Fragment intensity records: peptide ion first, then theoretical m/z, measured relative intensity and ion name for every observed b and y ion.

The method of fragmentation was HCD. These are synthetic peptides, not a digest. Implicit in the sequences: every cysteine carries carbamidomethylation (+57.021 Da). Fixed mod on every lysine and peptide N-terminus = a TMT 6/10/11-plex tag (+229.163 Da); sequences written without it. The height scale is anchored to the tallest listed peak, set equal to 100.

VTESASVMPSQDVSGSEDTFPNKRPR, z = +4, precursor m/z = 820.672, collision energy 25
415.586 3 y8(3+)
559.329 2 b3
606.994 3 y14(3+)
622.875 6 y8(2+)
646.361 2 b4
688.022 3 y16(3+)
717.398 8 b5
749.384 77 y18(3+)
788.426 2 y11(2+)
793.064 23 y19(3+)
804.430 20 b6
816.936 9 y12(2+)
826.087 3 y20(3+)
855.097 2 y21(3+)
860.452 18 y13(2+)
903.498 32 b7
909.987 11 y14(2+)
967.500 14 y15(2+)
1031.529 8 y16(2+)
1034.539 35 b8
1075.045 12 y17(2+)
1123.572 100 y18(2+)
1189.092 12 y19(2+)
1244.743 2 y8

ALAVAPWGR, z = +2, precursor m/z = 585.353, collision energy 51
175.119 34 y1
232.140 10 y2
301.207 63 b1
414.291 64 b2
418.220 3 y3
485.328 100 b3
515.273 12 y4
584.397 39 b4
586.310 5 y5
655.434 10 b5
685.378 2 y6
756.415 2 y7

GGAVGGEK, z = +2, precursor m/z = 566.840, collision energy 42
287.192 24 b1
344.213 30 b2
376.276 67 y1
415.250 100 b3
505.318 17 y2
514.319 60 b4
562.340 29 y3
571.340 25 b5
619.361 93 y4
628.362 27 b6
718.430 26 y5
757.404 33 b7
789.467 14 y6
846.488 16 y7